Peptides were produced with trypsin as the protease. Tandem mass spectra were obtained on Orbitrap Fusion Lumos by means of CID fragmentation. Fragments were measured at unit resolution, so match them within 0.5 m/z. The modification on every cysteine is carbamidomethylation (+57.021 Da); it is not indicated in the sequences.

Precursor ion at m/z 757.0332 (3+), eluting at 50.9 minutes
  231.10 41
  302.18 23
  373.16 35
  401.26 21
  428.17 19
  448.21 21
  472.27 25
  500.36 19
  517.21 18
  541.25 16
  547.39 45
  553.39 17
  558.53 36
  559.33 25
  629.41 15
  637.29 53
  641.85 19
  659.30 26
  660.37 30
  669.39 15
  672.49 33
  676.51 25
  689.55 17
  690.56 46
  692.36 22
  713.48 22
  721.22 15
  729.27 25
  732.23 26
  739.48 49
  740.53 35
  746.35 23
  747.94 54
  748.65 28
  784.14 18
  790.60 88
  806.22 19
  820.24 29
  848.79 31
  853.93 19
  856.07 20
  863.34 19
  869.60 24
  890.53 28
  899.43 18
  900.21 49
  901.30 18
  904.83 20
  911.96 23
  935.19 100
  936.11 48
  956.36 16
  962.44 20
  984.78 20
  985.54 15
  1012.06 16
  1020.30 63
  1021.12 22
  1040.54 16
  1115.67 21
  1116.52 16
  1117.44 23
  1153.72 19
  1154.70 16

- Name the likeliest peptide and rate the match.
  TEAVASMGTEM(+15.99)RVDDLVSSVR - 0.98

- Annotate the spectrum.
  b2+ = 231.10, b3+ = 302.18, b4+ = 401.26, y4+ = 448.21, b5+ = 472.27, b6-H2O+ = 541.25, y5+ = 547.39, y6+ = 660.37, b13++ or b7+ = 690.56, b14++ = 747.94, y14++ = 790.60, y15++ = 856.07, y8+ = 890.53, y16++ = 899.43, y17++ = 935.19, y18++ = 984.78, y19++ = 1020.30

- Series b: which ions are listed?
  b2, b3, b4, b5 and b14.

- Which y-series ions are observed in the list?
  y4, y5, y6, y8, y14, y15, y16, y17, y18 and y19.

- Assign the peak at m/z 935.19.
  Ion: y17++. m/z: 935.19. Corresponds to the last 17 residues (ASMGTEMRVDDLVSSVR), charge 2+.